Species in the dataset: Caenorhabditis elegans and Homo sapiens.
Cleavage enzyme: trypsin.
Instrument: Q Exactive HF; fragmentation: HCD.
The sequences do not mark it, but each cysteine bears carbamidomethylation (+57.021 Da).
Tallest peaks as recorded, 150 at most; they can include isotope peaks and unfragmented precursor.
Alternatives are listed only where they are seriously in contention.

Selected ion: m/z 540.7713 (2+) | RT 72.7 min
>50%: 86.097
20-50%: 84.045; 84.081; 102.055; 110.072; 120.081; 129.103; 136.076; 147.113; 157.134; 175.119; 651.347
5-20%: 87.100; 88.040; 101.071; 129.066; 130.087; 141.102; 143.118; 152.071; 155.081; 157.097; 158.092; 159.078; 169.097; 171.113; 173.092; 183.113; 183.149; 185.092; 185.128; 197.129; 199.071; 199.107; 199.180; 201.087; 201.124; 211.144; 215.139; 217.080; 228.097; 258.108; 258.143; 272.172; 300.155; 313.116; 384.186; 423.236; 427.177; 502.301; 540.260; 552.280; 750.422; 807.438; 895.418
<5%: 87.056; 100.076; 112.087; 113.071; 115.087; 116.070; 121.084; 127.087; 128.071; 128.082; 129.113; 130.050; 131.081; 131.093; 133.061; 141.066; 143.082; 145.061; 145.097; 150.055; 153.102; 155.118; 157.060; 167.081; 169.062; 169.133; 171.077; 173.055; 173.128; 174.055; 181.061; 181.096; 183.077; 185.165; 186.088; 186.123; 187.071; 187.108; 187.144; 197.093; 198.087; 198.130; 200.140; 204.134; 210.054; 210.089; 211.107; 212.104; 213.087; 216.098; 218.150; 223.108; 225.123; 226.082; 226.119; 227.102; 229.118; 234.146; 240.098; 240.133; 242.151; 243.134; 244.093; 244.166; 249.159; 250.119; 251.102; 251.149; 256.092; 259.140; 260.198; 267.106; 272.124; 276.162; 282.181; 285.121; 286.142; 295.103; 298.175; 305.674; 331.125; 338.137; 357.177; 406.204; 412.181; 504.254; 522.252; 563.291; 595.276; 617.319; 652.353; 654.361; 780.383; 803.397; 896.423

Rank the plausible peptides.
1. DGTGVVEFTR 99%

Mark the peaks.
E-H2O immonium (84.045), a1+ (88.040), E immonium (102.055), R-NH3 immonium (112.087), F immonium (120.081), F immonium iso1 (121.084), R immonium (129.113), a2+ (145.061), y1-NH3+ (158.092), b2+ (173.055), y1+ (175.119), b3-H2O+ (256.092), y2-NH3+ (259.140), b4-H2O+ (313.116), b4+ (331.125), y3-NH3+ (406.204), b5-H2O+ (412.181), y3+ (423.236), y4+ (552.280), y5+ (651.347), y5+ iso1 (652.353), y6+ (750.422), y7+ (807.438)

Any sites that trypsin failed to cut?
Missed cleavages: none.

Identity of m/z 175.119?
It is y1+ at m/z 175.119: the last residue (R), charge 1+.

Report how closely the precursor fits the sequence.
Since the calculated m/z is 540.7696, the error works out to +3.1 ppm.

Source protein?
Probable splicing factor, arginine/serine-rich 3 (rsp-3, Q9NEW6, Caenorhabditis elegans), residues 157 to 166.